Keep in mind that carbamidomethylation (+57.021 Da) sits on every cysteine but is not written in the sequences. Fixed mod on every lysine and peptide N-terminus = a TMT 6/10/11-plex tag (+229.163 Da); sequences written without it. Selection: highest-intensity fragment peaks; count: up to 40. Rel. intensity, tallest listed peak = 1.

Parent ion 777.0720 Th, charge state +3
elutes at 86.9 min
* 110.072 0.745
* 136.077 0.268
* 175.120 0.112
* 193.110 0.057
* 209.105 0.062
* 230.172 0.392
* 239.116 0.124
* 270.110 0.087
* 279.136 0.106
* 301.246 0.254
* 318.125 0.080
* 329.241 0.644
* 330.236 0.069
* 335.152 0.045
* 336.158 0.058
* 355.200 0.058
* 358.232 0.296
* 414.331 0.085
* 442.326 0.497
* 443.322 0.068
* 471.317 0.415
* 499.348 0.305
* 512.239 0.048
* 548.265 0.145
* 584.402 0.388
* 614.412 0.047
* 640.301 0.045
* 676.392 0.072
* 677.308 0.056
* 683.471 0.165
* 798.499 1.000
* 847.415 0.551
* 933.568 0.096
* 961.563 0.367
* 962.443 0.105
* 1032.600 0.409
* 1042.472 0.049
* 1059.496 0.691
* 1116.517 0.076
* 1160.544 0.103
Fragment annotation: 175.120 y1; 335.152 y2; 548.265 y4; 677.308 y5; 847.415 y7; 962.443 y8; 1059.496 y9; 1160.544 y10; 358.232 b1; 471.317 b2; 584.402 b3; 683.471 b4; 798.499 b5; 961.563 b6; 1032.600 b7; 318.125 y2-NH3; 1042.472 y9-NH3; 640.301 y11-H2O^2; 330.236 a1; 443.322 a2; 933.568 a6; 209.105 int. AH; 239.116 int. HT; 270.110 int. PDG; 512.239 int. PDGLE; 110.072 immonium H; 136.077 immonium Y; 230.172 cleaved tag
Likeliest peptide: QIIVDYAHTPDGLENVCR
Confidence: 99%
Runners-up: none found
PTMs: only the fixed ones
Chemical formula: C98[13C]4H162N27[15N]O32S
Explained intensity: 76%
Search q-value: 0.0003
Taxon: Desulfitobacterium hafniense
Order taken from the database: G12-L13, N15-V16

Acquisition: This sample is of Desulfitobacterium hafniense DCB-2 origin. Experimental condition: strain: DCB-2; material: cells; extract: OFF-Gel peptide fraction; fraction: 02. Protease used: trypsin. Which instrument and fragmentation? Orbitrap Fusion Lumos and HCD.